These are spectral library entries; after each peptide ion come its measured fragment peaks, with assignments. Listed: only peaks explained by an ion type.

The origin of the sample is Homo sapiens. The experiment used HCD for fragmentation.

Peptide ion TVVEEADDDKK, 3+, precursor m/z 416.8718
(102.056 11) immonium E
(129.103 18) y1-H2O
(129.595 2) y2-NH3++
(130.087 5) y1-NH3
(138.107 1) y2++
(147.113 7) y1
(171.150 5) internal VV-CO
(173.129 100) a2
(183.113 3) b2-H2O
(195.622 2) y3++
(199.144 2) internal VV
(201.088 2) internal EA
(201.124 53) b2
(229.119 24) internal VE
(231.062 1) internal DD
(231.099 1) internal EE-CO
(241.082 4) internal EE-H2O
(244.129 2) y4-H2O++
(257.198 2) y2-H2O
(259.093 3) internal EE
(275.208 14) y2
(346.166 1) y6++
(358.161 3) internal VEE
(390.237 5) y3
(401.680 4) y7-H2O++
(466.205 16) y8-H2O++
(475.211 4) y8++
(505.262 6) y4
(524.744 10) y9++
(620.292 8) y5
(691.327 13) y6
(802.359 8) y7-H2O
(820.370 24) y7
(931.394 4) y8-H2O
(949.413 12) y8
Confidence in the match: very high, 99%

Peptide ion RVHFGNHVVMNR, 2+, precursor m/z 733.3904
(110.072 2) immonium H
(112.088 1) immonium R-NH3
(157.109 2) y1-H2O
(175.121 11) y1
(239.152 2) b2-NH3
(256.178 2) b2
(272.137 4) y2-NH3
(393.241 1) b3
(403.179 1) y3-NH3
(424.718 8) b7++
(474.254 7) b8++
(519.273 2) y4
(523.791 6) b9++
(589.313 2) b10++
(605.803 2) y10++
(618.348 2) y5
(646.337 2) b11++
(655.336 2) y11++
(694.349 1) b6-NH3
(711.377 2) b6
(724.387 11) prec-H2O++
(724.876 100) prec-NH3++
(755.405 2) y6
(926.472 2) y8
(947.502 4) b8
(1046.556 3) b9
(1073.535 8) y9
(1210.605 4) y10
(1291.651 8) b11
(1309.668 7) y11
Confidence in the match: very high, 99%